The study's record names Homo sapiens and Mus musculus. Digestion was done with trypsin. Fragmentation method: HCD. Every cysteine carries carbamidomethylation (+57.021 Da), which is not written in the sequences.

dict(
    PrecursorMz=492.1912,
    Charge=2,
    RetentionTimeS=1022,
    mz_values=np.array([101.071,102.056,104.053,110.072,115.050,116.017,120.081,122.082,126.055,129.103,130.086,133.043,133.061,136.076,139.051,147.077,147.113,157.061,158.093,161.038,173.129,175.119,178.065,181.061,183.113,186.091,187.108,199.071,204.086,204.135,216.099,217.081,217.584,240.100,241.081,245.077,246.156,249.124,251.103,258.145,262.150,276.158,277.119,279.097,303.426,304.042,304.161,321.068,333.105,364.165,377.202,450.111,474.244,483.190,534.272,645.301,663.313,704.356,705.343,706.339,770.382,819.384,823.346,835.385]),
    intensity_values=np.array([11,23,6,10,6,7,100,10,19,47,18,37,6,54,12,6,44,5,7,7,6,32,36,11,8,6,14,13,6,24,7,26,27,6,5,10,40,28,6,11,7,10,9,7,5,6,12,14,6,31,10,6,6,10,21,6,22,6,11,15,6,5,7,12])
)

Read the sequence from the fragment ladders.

Precursor m/z 492.1912, charge 2+, neutral mass 982.368 Da.

y ions, from the C-terminus, starting at water plus a proton (19.018):
y1 147.113: +128.095 = K
y2 204.135: +57.022 = G
y3 364.165: +160.030 = C(+57.02)
y5 534.272: +170.107 = possibly A + V, or G + L/I
y6 663.313: +129.041 = E
y7 823.346: +160.033 = C(+57.02)
Remaining mass between the last y ion and MH+: 160.03 = C(+57.02)

b series from the N-terminal end, starting value H+ (1.007):
b2 321.068: +320.061 = a gap consistent with C(+57.02) + C(+57.02)
b3 450.111: +129.043 = E

Reading, N- to C-terminus: CCE[170.107 Da]CGK (unresolved stretches are given as masses).

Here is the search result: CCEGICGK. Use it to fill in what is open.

The gap of 170.107 is GI, calculated 170.106.
Total: 982.367 Da calculated, 982.368 Da from the precursor.

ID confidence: 0.99
Peak labels: 147.113 y1 | 204.135 y2 | 364.165 y3 | 534.272 y5 | 663.313 y6 | 823.346 y7 | 321.068 b2 | 450.111 b3 | 129.103 y1-H2O | 130.086 y1-NH3 | 187.108 y2-NH3 | 645.301 y6-H2O | 133.043 a1 | 483.190 parent-H2O^2 | 102.056 imm E